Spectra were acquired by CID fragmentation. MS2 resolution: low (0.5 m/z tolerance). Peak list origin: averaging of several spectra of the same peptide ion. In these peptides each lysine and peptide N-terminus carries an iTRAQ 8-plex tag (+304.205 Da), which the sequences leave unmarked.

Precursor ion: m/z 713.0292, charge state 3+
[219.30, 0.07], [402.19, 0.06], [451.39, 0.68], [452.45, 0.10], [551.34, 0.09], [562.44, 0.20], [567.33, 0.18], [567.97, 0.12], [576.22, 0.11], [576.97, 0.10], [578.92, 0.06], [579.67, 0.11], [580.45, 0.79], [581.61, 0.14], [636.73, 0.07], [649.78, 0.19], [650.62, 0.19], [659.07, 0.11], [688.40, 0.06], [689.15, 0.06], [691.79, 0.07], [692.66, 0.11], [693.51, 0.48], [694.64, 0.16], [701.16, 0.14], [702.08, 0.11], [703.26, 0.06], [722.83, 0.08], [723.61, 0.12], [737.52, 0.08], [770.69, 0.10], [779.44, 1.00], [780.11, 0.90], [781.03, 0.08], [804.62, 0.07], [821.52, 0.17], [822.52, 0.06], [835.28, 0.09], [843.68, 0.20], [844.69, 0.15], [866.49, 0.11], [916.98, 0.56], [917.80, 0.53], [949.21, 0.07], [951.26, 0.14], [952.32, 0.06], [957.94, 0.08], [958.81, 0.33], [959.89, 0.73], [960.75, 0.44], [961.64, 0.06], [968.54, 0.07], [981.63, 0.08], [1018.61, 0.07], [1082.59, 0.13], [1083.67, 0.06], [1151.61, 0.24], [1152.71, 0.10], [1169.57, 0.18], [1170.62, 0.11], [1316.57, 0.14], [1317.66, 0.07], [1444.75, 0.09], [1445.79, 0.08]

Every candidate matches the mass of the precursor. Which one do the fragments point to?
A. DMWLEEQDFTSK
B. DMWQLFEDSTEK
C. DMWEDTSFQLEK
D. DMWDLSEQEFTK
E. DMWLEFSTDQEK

Option C. Match counts for b and y ions: 5 for A, 6 for B, 16 for C, 4 for D and 6 for E.

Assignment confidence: very high, 99%
Ions assigned:
451.39	y1
452.45	y1 isotope
551.34	b2
562.44	y2-H2O
576.22	b7-H2O(2+)
578.92	y7(2+)
580.45	y2
581.61	y2 isotope
636.73	y8(2+)
649.78	b8-H2O(2+)
659.07	b8(2+)
693.51	y3
694.64	y3 isotope
701.16	y9(2+)
722.83	b9(2+)
737.52	b3
770.69	b10-H2O(2+)
779.44	b10(2+)
804.62	y4-NH3
821.52	y4
822.52	y4 isotope
866.49	b4
968.54	y5
981.63	b5
1082.59	b6
1083.67	b6 isotope
1151.61	b7-H2O
1152.71	b7-H2O isotope
1169.57	b7
1170.62	b7 isotope
1316.57	b8
1317.66	b8 isotope
1444.75	b9
1445.79	b9 isotope